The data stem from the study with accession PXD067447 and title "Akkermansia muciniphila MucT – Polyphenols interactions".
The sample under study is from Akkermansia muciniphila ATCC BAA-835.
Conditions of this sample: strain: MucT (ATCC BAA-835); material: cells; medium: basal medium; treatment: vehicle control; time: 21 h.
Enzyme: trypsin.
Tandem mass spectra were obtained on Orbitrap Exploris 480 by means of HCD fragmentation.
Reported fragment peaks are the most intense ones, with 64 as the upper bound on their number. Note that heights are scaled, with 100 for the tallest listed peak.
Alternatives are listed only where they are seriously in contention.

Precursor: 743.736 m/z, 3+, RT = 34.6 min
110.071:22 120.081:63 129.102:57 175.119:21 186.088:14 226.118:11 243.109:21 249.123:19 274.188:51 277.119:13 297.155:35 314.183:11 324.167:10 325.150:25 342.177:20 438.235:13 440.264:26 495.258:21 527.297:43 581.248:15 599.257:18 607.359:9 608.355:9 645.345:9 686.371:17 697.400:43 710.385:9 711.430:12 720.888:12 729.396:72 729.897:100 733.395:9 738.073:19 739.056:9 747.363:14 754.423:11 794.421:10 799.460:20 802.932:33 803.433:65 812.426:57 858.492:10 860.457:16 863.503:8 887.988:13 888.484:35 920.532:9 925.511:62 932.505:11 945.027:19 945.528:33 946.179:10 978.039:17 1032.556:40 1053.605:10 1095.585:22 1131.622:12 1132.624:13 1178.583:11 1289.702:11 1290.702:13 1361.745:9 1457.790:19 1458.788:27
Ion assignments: 729.897: y14(2+) isotope, 729.396: y14(2+), 120.081: F immonium, 1032.556: y9, 802.932: y15(2+), 945.528: y8, 1458.788: y14 isotope, 325.150: b4-17, 110.071: H immonium, 243.109: b3, 175.119: y1, 495.258: b6-17, 342.177: b4, 738.073: parent-17(3+), 1457.790: y14, 186.088: b2, 887.988: y17(2+), 1290.702: y12 isotope, 438.235: b5-17, 1132.624: y10 isotope, 1131.622: y10, 720.888: y14-17(2+), 711.430: y6, 226.118: internal-PAG, 754.423: b8-18, 1289.702: y12, 314.183: a4, 324.167: b4-18, 858.492: y7, 794.421: y15-17(2+), 607.359: b7-18, 645.345: y12(2+)
Sequence: QGGVLGIFPAGTVSSFSLAHKR
How sure: probable
Chemical formula: C101H161N29O28
Theoretical neutral mass: 2228.2066 Da
Share of listed intensity explained: 49%
Backbone bonds with an ion: 13 of 21
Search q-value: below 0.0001
From protein: Phospholipid/glycerol acyltransferase (Amuc_0593, B2UPF3)
Position in protein: 159-180
Organism: Akkermansia muciniphila
Measured neutral mass: 2228.186 Da
Order not fixed by the main ion series: Q1-G2, G6-I7, P9-A10, G11-T12, S17-K21